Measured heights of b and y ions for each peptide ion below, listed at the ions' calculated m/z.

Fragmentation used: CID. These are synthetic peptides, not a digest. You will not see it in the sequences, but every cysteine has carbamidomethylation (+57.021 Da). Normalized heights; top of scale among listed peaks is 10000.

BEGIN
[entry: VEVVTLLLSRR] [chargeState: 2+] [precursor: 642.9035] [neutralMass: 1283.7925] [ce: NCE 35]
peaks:
229.118[2300] [b2]
328.187[1801] [b3]
331.220[200] [y2]
379.256[300] [y6^2]
418.252[400] [y3]
427.255[500] [b4]
429.780[700] [y7^2]
479.314[1000] [y8^2]
528.848[10000] [y9^2]
531.336[700] [y4]
555.848[300] [b10^2]
593.369[800] [y10^2]
754.471[300] [b7]
757.504[300] [y6]
858.552[900] [y7]
867.555[300] [b8]
957.620[400] [y8]
1056.689[100] [y9]
1110.688[2900] [b10]
END

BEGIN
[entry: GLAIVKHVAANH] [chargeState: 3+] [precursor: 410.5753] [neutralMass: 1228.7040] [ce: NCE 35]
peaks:
156.077[800] [y1]
171.113[1700] [b2]
242.150[1200] [b3]
256.135[500] [y5^2]
270.120[300] [y2]
324.664[1000] [y6^2]
341.157[700] [y3]
355.234[400] [b4]
360.232[900] [b7^2]
388.712[1000] [y7^2]
438.246[2200] [y8^2]
445.285[200] [b9^2]
454.302[200] [b5]
480.803[500] [b10^2]
494.788[5698] [y9^2]
511.262[700] [y5]
530.307[10000] [y10^2]
537.825[800] [b11^2]
648.321[1200] [y6]
719.456[400] [b7]
776.416[100] [y7]
END

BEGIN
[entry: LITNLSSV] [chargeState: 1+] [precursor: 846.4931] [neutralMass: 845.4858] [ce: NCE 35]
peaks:
292.150[100] [y3]
328.223[200] [b3]
405.234[200] [y4]
442.266[3501] [b4]
519.277[900] [y5]
555.350[10000] [b5]
620.325[3401] [y6]
642.382[6001] [b6]
729.414[6299] [b7]
END